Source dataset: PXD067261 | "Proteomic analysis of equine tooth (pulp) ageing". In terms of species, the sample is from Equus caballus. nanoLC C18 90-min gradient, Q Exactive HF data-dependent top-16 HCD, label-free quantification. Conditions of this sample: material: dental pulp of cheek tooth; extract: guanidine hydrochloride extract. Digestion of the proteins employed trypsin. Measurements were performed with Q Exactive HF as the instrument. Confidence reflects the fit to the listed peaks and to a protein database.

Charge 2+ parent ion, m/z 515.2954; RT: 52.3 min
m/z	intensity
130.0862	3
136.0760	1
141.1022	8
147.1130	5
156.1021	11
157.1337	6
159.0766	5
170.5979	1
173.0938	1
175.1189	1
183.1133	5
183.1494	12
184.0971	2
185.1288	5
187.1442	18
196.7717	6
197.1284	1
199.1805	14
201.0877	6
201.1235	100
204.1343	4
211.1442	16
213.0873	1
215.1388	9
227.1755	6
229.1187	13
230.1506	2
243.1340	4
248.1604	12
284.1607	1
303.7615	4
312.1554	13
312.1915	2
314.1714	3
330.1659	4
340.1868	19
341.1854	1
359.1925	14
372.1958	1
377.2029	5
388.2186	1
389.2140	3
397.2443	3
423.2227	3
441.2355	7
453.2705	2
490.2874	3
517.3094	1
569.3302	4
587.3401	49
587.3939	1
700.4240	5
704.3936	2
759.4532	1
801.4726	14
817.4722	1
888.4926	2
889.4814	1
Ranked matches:
1. DITLPLETK	99%
PTMs: none; Elemental formula: C46H80N10O16; Explained intensity: 74%; Protein: Microtubule-associated protein (MAP4, A0A3Q2LJQ0); Location: 421-429; Protein's organism: Equus caballus; Measured neutral mass: 1028.576 Da; Order taken from the database: D1-I2
Fragment assignments: {"y1-NH3": 130.0862, "y1": 147.1130, "internal LP-CO": 183.1494, "internal IT-CO": 187.1442, "internal IT-H2O": 197.1284, "a2": 201.1235, "internal LP": 211.1442, "internal IT": 215.1388, "b2": 229.1187, "y2-H2O": 230.1506, "internal LE": 243.1340, "y2": 248.1604, "b3-H2O": 312.1554, "internal TLP": 312.1915, "b3": 330.1659, "internal PLE": 340.1868, "y3-H2O": 359.1925, "y3": 377.2029, "internal PLET": 441.2355, "internal LPLE": 453.2705, "y4": 490.2874, "y5-H2O": 569.3302, "y5": 587.3401, "y6": 700.4240, "y7": 801.4726}